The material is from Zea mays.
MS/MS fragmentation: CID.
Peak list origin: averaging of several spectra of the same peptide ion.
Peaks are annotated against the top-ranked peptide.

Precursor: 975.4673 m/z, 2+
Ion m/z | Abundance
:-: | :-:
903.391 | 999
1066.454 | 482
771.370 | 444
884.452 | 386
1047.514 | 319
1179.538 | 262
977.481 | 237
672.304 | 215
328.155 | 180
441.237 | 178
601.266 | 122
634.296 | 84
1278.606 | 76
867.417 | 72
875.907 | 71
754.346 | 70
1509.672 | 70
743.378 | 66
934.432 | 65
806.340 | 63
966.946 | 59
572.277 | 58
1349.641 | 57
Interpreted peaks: {"634.296": "y6", "806.340": "y8", "903.391": "y9", "1066.454": "y10", "1179.538": "y11", "1278.606": "y12", "1349.641": "y13", "1509.672": "y14", "875.907": "y16²⁺", "328.155": "b3", "441.237": "b4", "601.266": "b5", "672.304": "b6", "771.370": "b7", "884.452": "b8", "1047.514": "b9", "754.346": "b7-NH3", "743.378": "a7", "966.946": "precursor-NH3²⁺"}
Best candidate: AQQIC[Carbamidomethyl]AVLYPGDATEEGK
Certainty: very high
Calculated mass: 1948.9200 Da | Cleavages seen: 10 of 17